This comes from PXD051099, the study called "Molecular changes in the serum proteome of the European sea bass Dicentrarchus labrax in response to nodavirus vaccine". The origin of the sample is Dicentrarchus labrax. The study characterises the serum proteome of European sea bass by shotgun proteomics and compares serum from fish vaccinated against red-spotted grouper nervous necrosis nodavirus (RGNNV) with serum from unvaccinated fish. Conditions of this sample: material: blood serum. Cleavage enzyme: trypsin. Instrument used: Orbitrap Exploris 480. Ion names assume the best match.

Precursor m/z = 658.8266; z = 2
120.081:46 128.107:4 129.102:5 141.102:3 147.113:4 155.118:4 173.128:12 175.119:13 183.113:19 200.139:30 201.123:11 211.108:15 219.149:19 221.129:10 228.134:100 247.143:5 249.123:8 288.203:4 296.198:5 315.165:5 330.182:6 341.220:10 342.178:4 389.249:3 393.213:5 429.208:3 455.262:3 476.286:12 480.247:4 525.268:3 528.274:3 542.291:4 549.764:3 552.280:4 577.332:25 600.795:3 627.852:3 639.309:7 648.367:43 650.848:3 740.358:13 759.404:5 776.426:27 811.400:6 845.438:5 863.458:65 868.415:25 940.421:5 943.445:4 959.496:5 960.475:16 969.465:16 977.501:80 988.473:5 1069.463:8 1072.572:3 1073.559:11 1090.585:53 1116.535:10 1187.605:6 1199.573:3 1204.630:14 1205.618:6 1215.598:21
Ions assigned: 120.081 [imm(F)]; 868.415 [y9]; 183.113 [b2-H2O]; 969.465 [y10]; 740.358 [y7]; 173.128 [a2]; 201.123 [b2]; 1116.535 [y11]; 639.309 [y6]; 811.400 [y8]; 330.182 [b3-H2O]; 129.102 [y1-H2O]; 147.113 [y1]; 549.764 [y11-H2O²⁺]; 1199.573 [y12-H2O]
First choice: VTFTGATGSSNFK
How sure: 0.99
Competing matches: -
Chemical formula: C58H89N15O20; Calculated mass: 1315.6408 Da; Explained intensity: 21%; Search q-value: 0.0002; Species: Dicentrarchus labrax; Residues the ladder does not order: V1-T2, G8-F12
Further peaks fit a co-eluting peptide: INLNSQATSTLR, charge 2, m/z 659.36; its peaks: 175.119 [y1]; 228.134 [b2]; 288.203 [y2]; 341.220 [b3]; 389.249 [y3]; 455.262 [b4]; 476.286 [y4]; 542.291 [b5]; 577.332 [y5]; 648.367 [y6]; 776.426 [y7]; 863.458 [y8]; 977.501 [y9]; 1090.585 [y10]; 1204.630 [y11]